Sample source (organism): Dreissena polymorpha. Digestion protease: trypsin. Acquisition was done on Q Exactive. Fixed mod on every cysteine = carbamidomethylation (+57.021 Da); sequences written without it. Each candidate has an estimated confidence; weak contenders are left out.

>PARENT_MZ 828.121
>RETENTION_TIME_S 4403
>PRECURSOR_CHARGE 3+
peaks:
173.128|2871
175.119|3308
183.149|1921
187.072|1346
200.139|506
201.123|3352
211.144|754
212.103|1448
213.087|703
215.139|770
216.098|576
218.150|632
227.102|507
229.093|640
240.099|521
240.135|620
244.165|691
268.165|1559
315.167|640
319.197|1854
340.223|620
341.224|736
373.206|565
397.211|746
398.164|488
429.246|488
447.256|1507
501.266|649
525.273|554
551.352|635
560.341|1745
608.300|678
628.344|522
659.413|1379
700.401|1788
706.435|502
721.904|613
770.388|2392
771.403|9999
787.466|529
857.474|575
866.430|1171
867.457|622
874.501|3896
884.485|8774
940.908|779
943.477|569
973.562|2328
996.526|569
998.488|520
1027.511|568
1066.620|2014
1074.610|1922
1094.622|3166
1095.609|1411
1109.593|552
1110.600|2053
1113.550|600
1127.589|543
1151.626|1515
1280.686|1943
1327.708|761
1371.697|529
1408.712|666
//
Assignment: VAIRTDDIPIGEQTVSQVIQTAK, confident, 99%
Modifications: none; Calculated monoisotopic mass: 2481.3439 Da; Matched intensity: 61%; Bond coverage: 13 of 22; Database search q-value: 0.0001; Order taken from the database: V1-D7, P9-I10, G11-E12, A22-K23
Ion assignments: 183.149 IP-28 internal, 187.072 GE internal, 200.139 y2-18, 201.123 y2-17, 211.144 IP internal, 216.098 SQ internal, 218.150 y2, 268.165 PIG internal, 315.167 VSQ internal, 319.197 y3, 397.211 PIGE internal, 429.246 y4-18, 447.256 y4, 560.341 y5, 659.413 y6, 771.403 b7, 787.466 y7, 857.474 y8-17, 867.457 b8-17, 874.501 y8, 884.485 b8, 973.562 y9, 1066.620 a10, 1074.610 y10, 1094.622 b10, 1280.686 b12, 1371.697 y13-17